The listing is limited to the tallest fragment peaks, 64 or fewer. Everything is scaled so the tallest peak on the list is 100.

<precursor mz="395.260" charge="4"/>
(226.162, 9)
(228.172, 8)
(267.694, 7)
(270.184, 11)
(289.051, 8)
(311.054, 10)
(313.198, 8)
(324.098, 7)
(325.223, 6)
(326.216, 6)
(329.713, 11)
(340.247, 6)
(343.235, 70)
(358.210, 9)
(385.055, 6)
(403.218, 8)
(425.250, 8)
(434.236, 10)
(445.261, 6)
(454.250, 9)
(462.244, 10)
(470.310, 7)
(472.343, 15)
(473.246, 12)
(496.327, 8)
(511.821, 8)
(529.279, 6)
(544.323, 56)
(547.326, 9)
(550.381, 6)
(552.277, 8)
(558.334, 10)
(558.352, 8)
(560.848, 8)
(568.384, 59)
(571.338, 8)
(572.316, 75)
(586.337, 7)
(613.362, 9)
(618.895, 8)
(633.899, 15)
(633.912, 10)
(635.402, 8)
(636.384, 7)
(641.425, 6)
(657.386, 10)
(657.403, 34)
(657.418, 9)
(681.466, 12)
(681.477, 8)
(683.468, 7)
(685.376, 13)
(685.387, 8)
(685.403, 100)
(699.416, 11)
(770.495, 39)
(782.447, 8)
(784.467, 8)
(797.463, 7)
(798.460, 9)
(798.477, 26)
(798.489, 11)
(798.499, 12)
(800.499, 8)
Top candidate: VIVTRSGAILPKPVK (90%)
Theoretical neutral mass: 1577.0028 Da | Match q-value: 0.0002 | Protein match: Essential MCU regulator, mitochondrial (Smdt1, Q9DB10) | Position in protein: 48-62 | Species: Mus musculus | Observed mass: 1577.011 Da
Annotation:
| m/z | ion |
|---|---|
| 228.172 | y2-H2O |
| 325.223 | y3-H2O |
| 343.235 | y3 |
| 568.384 | y5 |
| 633.899 | y12++ |
| 681.466 | y6 |
| 784.467 | b8 |

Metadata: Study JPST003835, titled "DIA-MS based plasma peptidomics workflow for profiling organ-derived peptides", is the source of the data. The origin of the sample is Mus musculus. Sample details: material: liver; extract: endogenous peptide extract. The experiment did not involve protease digestion of the sample. The data come from timsTOF HT.